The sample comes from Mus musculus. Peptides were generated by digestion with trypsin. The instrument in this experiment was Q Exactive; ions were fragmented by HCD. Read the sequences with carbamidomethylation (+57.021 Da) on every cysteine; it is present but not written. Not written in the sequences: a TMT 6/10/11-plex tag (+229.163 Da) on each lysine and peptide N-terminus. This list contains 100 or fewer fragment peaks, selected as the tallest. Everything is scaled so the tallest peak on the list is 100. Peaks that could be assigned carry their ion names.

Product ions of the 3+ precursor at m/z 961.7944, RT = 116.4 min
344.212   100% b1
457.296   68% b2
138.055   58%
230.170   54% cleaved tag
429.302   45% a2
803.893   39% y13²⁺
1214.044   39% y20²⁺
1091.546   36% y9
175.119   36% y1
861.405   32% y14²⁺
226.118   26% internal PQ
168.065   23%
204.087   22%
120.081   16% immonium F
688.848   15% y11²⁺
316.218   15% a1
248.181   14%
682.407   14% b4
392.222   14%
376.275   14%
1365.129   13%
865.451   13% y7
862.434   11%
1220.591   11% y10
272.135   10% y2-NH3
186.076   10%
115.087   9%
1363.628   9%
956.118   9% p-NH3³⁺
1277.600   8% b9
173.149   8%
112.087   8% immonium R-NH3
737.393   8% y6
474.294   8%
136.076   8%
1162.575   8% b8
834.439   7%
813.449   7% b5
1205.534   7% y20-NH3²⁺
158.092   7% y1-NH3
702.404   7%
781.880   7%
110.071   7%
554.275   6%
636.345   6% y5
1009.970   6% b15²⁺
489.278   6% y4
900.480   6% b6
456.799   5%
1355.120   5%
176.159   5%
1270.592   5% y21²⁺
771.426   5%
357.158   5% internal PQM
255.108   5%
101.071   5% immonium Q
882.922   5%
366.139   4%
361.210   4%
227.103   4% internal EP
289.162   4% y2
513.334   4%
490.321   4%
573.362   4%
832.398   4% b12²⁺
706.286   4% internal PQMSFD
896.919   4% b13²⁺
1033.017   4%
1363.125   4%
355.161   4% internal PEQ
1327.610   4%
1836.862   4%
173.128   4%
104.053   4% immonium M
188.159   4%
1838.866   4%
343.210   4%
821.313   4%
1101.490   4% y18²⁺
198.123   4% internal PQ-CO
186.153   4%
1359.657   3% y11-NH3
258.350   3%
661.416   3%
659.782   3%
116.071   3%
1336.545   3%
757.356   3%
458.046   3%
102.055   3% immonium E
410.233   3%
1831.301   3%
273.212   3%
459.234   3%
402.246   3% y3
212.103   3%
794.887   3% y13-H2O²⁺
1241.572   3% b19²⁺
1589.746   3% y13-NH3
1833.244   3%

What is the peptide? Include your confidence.
NIPQMSFDDTEREPEQTFSLNR [99%]